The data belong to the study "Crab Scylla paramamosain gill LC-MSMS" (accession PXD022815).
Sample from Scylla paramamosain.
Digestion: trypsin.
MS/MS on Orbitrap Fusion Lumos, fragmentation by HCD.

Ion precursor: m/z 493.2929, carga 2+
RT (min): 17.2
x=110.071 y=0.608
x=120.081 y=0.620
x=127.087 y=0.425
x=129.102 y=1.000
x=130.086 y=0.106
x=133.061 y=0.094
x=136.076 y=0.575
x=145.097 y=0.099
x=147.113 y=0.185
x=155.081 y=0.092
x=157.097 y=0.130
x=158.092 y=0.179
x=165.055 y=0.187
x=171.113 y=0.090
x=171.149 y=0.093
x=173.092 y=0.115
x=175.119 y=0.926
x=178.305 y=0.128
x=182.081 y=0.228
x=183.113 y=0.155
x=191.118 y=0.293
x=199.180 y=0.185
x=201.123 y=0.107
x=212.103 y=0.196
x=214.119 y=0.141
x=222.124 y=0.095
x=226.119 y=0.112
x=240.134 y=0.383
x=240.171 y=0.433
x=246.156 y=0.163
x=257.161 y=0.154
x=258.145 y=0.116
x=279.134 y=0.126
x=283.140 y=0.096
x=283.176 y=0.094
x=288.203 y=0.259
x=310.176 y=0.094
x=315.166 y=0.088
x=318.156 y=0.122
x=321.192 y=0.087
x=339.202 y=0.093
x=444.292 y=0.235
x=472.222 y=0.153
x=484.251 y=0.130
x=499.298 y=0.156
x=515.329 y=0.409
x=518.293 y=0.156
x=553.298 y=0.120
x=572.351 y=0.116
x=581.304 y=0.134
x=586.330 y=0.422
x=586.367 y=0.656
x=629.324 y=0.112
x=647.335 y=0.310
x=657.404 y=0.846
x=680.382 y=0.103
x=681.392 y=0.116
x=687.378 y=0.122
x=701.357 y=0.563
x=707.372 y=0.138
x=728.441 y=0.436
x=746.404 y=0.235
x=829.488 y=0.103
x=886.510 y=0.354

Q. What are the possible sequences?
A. VGTAAAAAVVR (confidence 0.99)

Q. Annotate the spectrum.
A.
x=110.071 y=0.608 n/a
x=120.081 y=0.620 n/a
x=127.087 y=0.425 n/a
x=129.102 y=1.000 a2
x=130.086 y=0.106 n/a
x=133.061 y=0.094 n/a
x=136.076 y=0.575 n/a
x=145.097 y=0.099 n/a
x=147.113 y=0.185 n/a
x=155.081 y=0.092 n/a
x=157.097 y=0.130 b2
x=158.092 y=0.179 y1-17
x=165.055 y=0.187 n/a
x=171.113 y=0.090 n/a
x=171.149 y=0.093 n/a
x=173.092 y=0.115 n/a
x=175.119 y=0.926 y1
x=178.305 y=0.128 n/a
x=182.081 y=0.228 n/a
x=183.113 y=0.155 n/a
x=191.118 y=0.293 n/a
x=199.180 y=0.185 n/a
x=201.123 y=0.107 n/a
x=212.103 y=0.196 n/a
x=214.119 y=0.141 internal AAA
x=222.124 y=0.095 n/a
x=226.119 y=0.112 n/a
x=240.134 y=0.383 b3-18
x=240.171 y=0.433 n/a
x=246.156 y=0.163 n/a
x=257.161 y=0.154 y2-17
x=258.145 y=0.116 b3
x=279.134 y=0.126 n/a
x=283.140 y=0.096 n/a
x=283.176 y=0.094 n/a
x=288.203 y=0.259 n/a
x=310.176 y=0.094 n/a
x=315.166 y=0.088 internal TAAA
x=318.156 y=0.122 n/a
x=321.192 y=0.087 n/a
x=339.202 y=0.093 n/a
x=444.292 y=0.235 y4
x=472.222 y=0.153 n/a
x=484.251 y=0.130 n/a
x=499.298 y=0.156 n/a
x=515.329 y=0.409 y5
x=518.293 y=0.156 n/a
x=553.298 y=0.120 n/a
x=572.351 y=0.116 n/a
x=581.304 y=0.134 n/a
x=586.330 y=0.422 n/a
x=586.367 y=0.656 y6
x=629.324 y=0.112 n/a
x=647.335 y=0.310 n/a
x=657.404 y=0.846 y7
x=680.382 y=0.103 n/a
x=681.392 y=0.116 n/a
x=687.378 y=0.122 n/a
x=701.357 y=0.563 n/a
x=707.372 y=0.138 n/a
x=728.441 y=0.436 y8
x=746.404 y=0.235 n/a
x=829.488 y=0.103 y9
x=886.510 y=0.354 y10

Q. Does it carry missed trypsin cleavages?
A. No site was missed.

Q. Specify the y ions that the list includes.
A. y1, y4, y5, y6, y7, y8, y9 and y10.

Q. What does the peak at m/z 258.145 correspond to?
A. Peak m/z 258.145 -> b3: the first 3 residues (VGT), charge 1+.

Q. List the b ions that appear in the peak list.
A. b2 and b3.